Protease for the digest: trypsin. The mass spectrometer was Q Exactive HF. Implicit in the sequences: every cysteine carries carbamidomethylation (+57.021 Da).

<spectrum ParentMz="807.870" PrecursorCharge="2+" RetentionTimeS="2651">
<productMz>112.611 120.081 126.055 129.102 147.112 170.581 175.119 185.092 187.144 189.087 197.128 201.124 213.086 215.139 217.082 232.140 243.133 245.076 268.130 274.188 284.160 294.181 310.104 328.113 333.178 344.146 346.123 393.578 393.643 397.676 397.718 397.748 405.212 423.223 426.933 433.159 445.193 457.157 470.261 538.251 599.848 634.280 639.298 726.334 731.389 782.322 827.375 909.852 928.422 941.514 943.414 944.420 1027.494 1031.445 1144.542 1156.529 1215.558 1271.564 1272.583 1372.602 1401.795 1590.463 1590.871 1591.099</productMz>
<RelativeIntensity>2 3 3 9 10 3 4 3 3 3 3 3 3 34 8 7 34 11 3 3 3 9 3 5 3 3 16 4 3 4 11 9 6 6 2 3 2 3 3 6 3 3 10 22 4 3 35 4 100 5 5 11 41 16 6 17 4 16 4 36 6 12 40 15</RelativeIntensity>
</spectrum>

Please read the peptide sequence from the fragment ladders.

The precursor has m/z 807.870 and charge 2+, which gives a neutral mass of 1613.725 Da.

Stepping through the y ions from the C-terminus, beginning from water plus a proton (19.018):
y1 147.112: +128.094 = K
y2 294.181: +147.069 = F
y3 423.223: +129.042 = E
y4 538.251: +115.028 = D
y5 639.298: +101.047 = T
y6 726.334: +87.036 = S
y7 827.375: +101.041 = T
y8 928.422: +101.047 = T
y9 1027.494: +99.072 = V
y10 1156.529: +129.035 = E
y11 1271.564: +115.035 = D
y12 1372.602: +101.038 = T
Gap from the last y ion to MH+: 242.13 = maybe E + L/I, or K + N; order not shown

Sequence with mass gaps: <gap 242.13>TDEVTTSTDEFK.

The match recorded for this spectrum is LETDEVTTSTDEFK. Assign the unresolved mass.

242.13: LE, 242.127 by calculation
The whole peptide comes to 1613.731 Da, against 1613.725 measured.

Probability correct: 99%
Matched peaks:
ion	m/z
y1+	147.112
y2+	294.181
y3+	423.223
y4+	538.251
y5+	639.298
y6+	726.334
y7+	827.375
y8+	928.422
y9+	1027.494
y10+	1156.529
y11+	1271.564
y12+	1372.602
b2+	243.133
y1-H2O+	129.102
y3-H2O+	405.212
a2+	215.139
int TS	189.087
int VT	201.124
int TD	217.082
int DE	245.076
int ETD-H2O	328.113
int DEV	344.146
int ETD	346.123
int STDE	433.159
int TDEV	445.193
imm. F	120.081